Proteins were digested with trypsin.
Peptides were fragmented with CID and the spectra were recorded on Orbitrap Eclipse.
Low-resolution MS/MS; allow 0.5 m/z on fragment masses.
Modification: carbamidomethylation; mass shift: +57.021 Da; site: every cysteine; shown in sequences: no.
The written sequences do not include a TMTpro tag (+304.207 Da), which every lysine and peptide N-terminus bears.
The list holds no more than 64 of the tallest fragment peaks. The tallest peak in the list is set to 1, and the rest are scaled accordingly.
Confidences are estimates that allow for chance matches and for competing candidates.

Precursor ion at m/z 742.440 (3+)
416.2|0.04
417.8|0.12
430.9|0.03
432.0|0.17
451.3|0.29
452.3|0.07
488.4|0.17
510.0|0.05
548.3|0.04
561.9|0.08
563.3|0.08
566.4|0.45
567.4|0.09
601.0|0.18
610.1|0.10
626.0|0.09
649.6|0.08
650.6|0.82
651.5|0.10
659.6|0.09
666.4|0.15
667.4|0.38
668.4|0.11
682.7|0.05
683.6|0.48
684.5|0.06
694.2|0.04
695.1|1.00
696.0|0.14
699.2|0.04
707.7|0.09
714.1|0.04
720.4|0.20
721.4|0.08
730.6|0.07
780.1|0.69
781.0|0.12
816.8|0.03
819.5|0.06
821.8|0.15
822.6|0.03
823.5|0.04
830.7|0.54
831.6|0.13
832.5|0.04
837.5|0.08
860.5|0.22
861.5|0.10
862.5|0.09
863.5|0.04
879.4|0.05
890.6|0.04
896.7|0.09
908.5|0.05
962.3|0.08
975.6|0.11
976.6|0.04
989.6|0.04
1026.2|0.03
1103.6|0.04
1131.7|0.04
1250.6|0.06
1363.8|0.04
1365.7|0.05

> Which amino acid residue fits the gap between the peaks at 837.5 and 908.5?
The gap comes to 71.0. The residue that fits is alanine (A), residue mass 71.0.

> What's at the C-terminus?
Lysine, symbol K.

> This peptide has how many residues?
Peptide length = 15 residues.

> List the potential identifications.
#1 QLPFIDISVAVATDK - very strong

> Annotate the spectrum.
| m/z | ion |
|---|---|
| 451.3 | y1 |
| 667.4 | y3 |
| 837.5 | y5 |
| 908.5 | y6 |
| 1131.7 | b7 |
| 610.1 | b8^2 |
| 659.6 | b9^2 |
| 695.1 | b10^2 |
| 780.1 | b12^2 |
| 830.7 | b13^2 |
| 720.4 | y4-H2O |
| 819.5 | y5-H2O |
| 890.6 | y6-H2O |
| 989.6 | y7-H2O |
| 601.0 | b8-H2O^2 |
| 650.6 | b9-H2O^2 |
| 821.8 | b13-H2O^2 |
| 566.4 | y2 or b7^2 |
| 452.3 | y1+i |
| 668.4 | y3+i |
| 721.4 | y4-H2O+i |

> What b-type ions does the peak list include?
b7, b8, b9, b10, b12 and b13.